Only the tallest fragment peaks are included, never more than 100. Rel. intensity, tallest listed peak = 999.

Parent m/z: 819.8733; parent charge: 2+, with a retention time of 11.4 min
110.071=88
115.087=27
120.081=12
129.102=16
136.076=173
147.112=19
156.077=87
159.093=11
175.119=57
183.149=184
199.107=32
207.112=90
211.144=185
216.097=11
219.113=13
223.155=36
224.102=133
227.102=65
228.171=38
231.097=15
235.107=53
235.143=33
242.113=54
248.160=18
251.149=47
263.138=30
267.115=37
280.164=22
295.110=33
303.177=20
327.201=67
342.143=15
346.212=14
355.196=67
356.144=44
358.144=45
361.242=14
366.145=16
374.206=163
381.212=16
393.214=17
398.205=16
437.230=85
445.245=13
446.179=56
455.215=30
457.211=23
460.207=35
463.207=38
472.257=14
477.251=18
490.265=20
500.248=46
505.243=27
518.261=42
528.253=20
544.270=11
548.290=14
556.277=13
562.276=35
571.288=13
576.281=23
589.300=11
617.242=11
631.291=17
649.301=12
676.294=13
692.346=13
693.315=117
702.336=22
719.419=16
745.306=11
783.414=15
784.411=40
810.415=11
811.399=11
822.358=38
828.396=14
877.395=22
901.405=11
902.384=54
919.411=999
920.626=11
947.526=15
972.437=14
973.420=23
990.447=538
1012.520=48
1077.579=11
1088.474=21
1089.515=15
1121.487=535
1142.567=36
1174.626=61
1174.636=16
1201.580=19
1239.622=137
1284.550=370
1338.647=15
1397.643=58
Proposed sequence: GSPLYMAPEMVC[Carbamidomethyl]QR
Probability: 99%
Alternatives: n/a
Calculated monoisotopic mass: 1637.7364 Da | Precursor mass error: -2.7 ppm | Explained intensity: 73% | Bonds covered: 11 of 13 | Observed mass: 1637.732 Da | Order taken from the database: G1-P3
Explained peaks: 919.411 = y7, 990.447 = y8, 1121.487 = y9, 1284.550 = y10, 211.144 = PL internal, 183.149 = PL-CO internal, 136.076 = immonium Y, 374.206 = PLY internal, 224.102 = b3-H2O, 693.315 = y5, 355.196 = b4, 327.201 = a4, 227.102 = PE internal, 1397.643 = y11, 175.119 = y1, 446.179 = y3-NH3, 902.384 = y7-NH3, 242.113 = b3, 500.248 = b5-H2O, 358.144 = PEM internal, 518.261 = b5, 822.358 = y6, 463.207 = y3, 267.115 = YM-CO internal, 562.276 = y4, 460.207 = y7 2+, 295.110 = YM internal, 199.107 = PE-CO internal, 505.243 = PLYM internal, 973.420 = y8-NH3, 457.211 = PEMV internal, 576.281 = PLYMA internal, 490.265 = a5, 303.177 = y2, 631.291 = b6-H2O, 366.145 = YMA internal, 972.437 = y8-H2O, 676.294 = y5-NH3, 649.301 = b6, 617.242 = PEMVC[Carbamidomethyl] internal, 901.405 = y7-H2O

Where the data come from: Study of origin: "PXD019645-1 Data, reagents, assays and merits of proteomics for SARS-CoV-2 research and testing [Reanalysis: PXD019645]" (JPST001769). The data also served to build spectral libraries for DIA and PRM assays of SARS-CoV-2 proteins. Peptides were generated by digestion with trypsin. MS used: Orbitrap Fusion Lumos.